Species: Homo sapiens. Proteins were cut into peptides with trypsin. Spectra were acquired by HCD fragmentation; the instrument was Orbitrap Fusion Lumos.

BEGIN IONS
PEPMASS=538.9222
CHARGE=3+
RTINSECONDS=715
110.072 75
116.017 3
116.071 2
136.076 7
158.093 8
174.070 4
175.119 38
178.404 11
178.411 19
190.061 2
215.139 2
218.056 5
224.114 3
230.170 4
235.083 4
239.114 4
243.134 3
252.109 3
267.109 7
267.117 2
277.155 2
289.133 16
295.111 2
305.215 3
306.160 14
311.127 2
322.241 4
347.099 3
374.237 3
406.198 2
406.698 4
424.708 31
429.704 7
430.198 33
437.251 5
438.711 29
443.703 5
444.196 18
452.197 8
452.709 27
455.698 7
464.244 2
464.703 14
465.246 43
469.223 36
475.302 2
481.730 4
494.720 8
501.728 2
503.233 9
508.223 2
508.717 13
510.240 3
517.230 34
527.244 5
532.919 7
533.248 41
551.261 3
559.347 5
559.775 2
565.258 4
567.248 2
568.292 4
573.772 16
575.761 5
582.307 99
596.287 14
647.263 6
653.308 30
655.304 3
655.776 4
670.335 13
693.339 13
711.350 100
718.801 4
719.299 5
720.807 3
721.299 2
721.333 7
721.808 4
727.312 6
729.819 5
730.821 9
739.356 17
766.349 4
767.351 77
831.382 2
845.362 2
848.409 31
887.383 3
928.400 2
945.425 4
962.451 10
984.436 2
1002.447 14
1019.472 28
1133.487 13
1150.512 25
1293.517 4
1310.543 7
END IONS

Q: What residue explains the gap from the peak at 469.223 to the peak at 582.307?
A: It works out to 113.084, which fits leucine or isoleucine (L/I) (residue mass 113.084).

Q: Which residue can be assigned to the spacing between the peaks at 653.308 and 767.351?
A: The residue matching the gap of 114.043 is asparagine (N), residue mass 114.043.

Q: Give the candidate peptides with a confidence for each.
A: [TMTpro]-C[Carbamidomethyl]MGNHELYMR, probability 99%

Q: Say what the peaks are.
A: y5 (711.350) | y4 (582.307) | b4 (767.351) | imm H (110.072) | b1 (465.246) | prec-NH3+++ (533.248) | y1 (175.119) | y3 (469.223) | b6++ (517.230) | y6++ (424.708) | y6 (848.409) | b3 (653.308) | y8 (1019.472) | b5++ (452.709) | y9 (1150.512) | b5-NH3++ (444.196) | a4 (739.356) | b7++ (573.772) | y2-NH3 (289.133) | y2 (306.160) | b2 (596.287) | y8-NH3 (1002.447) | y5-H2O (693.339) | y9-NH3 (1133.487) | b6-NH3++ (508.717) | y7 (962.451) | y3-NH3 (452.197) | y1-NH3 (158.093) | prec-H2O+++ (532.919) | imm Y (136.076) | int. HE (267.109) | b5-H2O++ (443.703) | a1 (437.251) | y9++ (575.761) | y7-NH3 (945.425) | a2 (568.292) | b7-NH3++ (565.258) | int. HE-CO (239.114) | y7++ (481.730) | whole tag (305.215) | int. NH (252.109) | b5-NH3 (887.383) | b8++ (655.304) | y8++ (510.240) | int. EL (243.134) | int. NH-CO (224.114) | int. EL-CO (215.139) | int. ELY (406.198) | int. YM-CO (267.117) | int. LY (277.155) | b6-H2O++ (508.223) | y6-NH3 (831.382) | y9-NH3++ (567.248) | y8-NH3++ (501.728) | int. YM (295.111)

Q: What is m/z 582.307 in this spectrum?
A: That peak, m/z 582.307, is y4: the last 4 residues (LYMR), charge 1+.